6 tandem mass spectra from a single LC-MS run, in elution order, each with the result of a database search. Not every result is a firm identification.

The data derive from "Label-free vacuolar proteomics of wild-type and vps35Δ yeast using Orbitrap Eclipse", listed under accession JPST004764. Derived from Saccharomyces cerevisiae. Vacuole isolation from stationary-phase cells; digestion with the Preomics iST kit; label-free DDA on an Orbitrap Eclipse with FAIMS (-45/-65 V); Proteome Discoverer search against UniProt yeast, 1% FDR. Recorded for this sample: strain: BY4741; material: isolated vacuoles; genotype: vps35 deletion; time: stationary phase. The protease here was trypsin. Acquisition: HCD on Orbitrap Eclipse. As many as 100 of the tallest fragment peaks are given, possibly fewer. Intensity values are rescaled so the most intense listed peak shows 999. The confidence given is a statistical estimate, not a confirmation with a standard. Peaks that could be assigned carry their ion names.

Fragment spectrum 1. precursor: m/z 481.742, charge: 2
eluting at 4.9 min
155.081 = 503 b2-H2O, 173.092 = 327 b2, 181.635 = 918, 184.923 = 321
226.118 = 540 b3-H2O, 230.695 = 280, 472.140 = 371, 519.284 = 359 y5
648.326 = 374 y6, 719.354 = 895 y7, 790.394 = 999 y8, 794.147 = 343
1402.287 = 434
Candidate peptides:
1. ATAAESDVAK: 90%

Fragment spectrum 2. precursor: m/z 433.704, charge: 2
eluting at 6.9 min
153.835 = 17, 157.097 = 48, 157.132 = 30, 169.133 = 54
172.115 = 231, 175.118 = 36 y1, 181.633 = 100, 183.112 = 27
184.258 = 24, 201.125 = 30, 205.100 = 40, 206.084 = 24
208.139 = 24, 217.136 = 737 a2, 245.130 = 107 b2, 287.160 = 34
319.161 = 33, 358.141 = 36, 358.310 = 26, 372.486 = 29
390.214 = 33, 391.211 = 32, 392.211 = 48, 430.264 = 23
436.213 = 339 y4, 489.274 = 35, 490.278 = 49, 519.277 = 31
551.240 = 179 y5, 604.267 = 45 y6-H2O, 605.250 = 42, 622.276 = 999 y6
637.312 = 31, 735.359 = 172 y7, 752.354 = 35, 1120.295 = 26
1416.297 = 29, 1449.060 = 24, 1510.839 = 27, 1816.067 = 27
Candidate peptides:
1. MIADSSSR: 99%

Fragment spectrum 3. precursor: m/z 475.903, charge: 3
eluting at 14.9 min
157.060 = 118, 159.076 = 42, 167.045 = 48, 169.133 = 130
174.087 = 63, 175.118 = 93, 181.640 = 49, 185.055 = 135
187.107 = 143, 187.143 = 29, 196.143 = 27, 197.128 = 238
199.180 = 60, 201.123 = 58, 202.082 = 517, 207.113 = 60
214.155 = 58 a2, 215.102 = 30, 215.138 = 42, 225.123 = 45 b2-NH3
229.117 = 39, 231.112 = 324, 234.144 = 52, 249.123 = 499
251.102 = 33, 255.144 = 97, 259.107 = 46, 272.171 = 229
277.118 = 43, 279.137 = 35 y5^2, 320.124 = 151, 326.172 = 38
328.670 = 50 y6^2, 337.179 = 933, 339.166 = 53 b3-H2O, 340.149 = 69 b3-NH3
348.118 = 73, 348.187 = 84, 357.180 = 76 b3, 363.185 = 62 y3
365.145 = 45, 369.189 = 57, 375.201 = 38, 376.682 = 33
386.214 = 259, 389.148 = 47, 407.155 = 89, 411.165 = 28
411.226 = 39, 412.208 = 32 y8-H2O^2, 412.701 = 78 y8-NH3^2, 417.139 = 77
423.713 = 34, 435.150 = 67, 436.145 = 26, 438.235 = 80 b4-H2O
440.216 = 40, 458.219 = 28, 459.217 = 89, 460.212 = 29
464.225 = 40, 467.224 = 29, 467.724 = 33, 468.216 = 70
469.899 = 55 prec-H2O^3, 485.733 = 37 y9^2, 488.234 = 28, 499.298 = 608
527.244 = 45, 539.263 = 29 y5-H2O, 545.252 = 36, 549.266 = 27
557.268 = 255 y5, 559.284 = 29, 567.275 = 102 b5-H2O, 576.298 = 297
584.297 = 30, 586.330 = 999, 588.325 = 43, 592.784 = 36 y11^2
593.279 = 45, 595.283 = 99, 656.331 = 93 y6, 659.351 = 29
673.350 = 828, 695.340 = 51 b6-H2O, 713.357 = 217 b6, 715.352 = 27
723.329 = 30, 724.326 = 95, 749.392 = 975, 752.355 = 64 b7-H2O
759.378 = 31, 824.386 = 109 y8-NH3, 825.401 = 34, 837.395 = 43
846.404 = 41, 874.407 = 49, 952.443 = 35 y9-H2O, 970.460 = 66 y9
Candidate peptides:
1. QLDVEQGVGHTDK: 90%

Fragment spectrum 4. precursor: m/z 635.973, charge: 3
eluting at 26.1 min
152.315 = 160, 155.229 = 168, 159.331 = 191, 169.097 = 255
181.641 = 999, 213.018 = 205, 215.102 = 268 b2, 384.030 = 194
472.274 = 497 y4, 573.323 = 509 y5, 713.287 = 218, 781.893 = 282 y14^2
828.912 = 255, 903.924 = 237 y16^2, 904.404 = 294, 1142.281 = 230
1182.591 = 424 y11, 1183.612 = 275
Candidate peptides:
1. VDEWGHPNNNGITPVEK: 90%

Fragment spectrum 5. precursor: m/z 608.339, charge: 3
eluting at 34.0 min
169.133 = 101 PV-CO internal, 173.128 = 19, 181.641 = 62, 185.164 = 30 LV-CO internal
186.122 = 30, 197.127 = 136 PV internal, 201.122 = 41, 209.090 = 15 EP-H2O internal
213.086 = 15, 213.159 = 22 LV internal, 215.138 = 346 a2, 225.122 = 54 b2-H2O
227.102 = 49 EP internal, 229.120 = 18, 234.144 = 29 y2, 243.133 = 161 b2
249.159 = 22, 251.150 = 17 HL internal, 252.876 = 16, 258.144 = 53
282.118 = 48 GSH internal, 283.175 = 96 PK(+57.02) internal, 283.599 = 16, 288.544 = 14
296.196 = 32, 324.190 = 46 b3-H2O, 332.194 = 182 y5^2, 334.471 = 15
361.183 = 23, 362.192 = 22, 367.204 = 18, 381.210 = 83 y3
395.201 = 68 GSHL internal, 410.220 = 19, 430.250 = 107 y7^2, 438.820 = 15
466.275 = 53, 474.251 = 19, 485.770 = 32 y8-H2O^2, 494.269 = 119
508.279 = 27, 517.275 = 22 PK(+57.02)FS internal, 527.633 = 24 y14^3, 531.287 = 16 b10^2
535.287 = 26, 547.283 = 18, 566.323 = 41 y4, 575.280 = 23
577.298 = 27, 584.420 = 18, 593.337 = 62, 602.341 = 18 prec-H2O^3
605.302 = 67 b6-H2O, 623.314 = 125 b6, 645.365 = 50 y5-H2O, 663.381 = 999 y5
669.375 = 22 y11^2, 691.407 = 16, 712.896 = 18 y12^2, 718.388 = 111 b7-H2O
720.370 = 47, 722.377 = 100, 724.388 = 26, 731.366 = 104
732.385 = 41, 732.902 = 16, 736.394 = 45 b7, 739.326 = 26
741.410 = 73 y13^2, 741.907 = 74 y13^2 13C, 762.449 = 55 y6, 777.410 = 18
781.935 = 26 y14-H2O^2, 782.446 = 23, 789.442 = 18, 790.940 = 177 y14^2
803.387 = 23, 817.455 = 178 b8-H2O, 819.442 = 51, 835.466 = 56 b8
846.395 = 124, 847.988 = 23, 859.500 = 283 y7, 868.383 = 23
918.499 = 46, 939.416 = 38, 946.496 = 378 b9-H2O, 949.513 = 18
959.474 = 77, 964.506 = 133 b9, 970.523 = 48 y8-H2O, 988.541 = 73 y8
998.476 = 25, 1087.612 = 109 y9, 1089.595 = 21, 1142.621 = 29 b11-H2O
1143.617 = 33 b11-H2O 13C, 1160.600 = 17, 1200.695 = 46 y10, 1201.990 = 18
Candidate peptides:
1. ELVGSHLVEPVPK(+57.02)FSK: 75%
2. anything else: 25%

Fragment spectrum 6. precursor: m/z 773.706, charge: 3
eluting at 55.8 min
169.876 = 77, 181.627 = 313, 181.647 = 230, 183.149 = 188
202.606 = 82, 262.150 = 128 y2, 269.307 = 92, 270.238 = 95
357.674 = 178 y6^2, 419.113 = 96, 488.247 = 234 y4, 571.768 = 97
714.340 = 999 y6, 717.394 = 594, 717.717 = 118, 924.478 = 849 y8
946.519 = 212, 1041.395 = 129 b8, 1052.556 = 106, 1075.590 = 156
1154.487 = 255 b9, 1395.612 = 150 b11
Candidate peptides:
1. C(+57.02)EQ(+0.98)VAEHWLLQPLPEPESR: 75%
2. anything else: 25%